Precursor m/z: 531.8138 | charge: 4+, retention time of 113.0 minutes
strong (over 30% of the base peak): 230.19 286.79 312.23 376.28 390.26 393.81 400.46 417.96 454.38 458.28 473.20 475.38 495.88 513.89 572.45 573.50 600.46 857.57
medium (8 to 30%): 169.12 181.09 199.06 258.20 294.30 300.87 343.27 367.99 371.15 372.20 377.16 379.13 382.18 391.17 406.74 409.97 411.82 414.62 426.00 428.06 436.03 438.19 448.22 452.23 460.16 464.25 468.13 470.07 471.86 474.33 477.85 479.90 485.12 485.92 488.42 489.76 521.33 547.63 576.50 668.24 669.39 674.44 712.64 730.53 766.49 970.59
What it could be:
- [TMT6plex]-C[Carbamidomethyl]PLPC[Carbamidomethyl]IPTLIGTPVK[TMT6plex] (confident)
Molecular formula: C91[13C]8H168N20[15N]2O24S2 | Mass error: +0.4 ppm | Intensity explained: 32% | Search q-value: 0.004 | Source protein: Rac GTPase-activating protein 1 (RACGAP1, Q9H0H5) | Residues: 331-345 | Taxon: Homo sapiens | Residues the ladder does not order: P2-L3, P4-C5, P7-I10, G11-T12
Fragment annotation: 376.28 (y(1)), 572.45 (y(3)), 390.26 (b(1)), 600.46 (b(3)), 475.38 (y(2)), 286.79 (y(3)²⁺), 857.57 (b(5)), 573.50 (y(3) iso1), 970.59 (b(6)), 730.53 (y(5)), 377.16 (y(1) iso1), 391.17 (b(1) iso1)

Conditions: Taxon: Homo sapiens. enzyme=trypsin. Acquisition details: instrument Orbitrap Fusion, fragmentation HCD. Fragments were measured at unit resolution, so match them within 0.5 m/z.